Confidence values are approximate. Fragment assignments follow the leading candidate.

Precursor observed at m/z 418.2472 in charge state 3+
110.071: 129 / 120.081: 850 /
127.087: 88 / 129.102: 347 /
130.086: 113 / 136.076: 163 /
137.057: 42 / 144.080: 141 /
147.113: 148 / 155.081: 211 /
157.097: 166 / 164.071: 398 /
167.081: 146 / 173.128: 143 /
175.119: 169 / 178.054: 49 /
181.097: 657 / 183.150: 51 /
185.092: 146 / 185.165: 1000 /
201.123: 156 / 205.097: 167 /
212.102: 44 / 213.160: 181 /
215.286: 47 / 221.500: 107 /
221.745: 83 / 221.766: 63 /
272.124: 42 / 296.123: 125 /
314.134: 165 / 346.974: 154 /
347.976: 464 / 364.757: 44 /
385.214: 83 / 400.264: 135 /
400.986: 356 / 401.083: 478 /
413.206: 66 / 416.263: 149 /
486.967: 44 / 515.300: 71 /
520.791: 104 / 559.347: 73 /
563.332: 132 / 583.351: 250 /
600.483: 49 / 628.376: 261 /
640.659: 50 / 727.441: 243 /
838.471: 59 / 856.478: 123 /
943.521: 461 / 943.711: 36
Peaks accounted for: 147.113: y1, 400.264: y3, 515.300: y4, 628.376: y5, 727.441: y6, 856.478: y7, 943.521: y8, 520.791: y9^2, 213.160: b2, 129.102: y1-H2O, 130.086: y1-NH3, 838.471: y7-H2O, 185.165: a2, 296.123: int PSE-H2O, 314.134: int PSE, 413.206: int PSEV
First choice: VIPSEVIDRPK, probability 0.99
PTMs: none | Formula: C56H97N15O17 | Calculated monoisotopic mass: 1251.7187 Da | Error: +0.9 ppm | Backbone bonds with an ion: 8 of 10 | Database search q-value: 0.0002 | Precursor neutral mass: 1251.720 Da | Residues whose order the peaks leave open: V1-I2, R9-P10

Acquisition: Digested with trypsin. Instrument = Orbitrap Fusion. Fragments with a clear isotope pattern were recalculated as singly charged ions.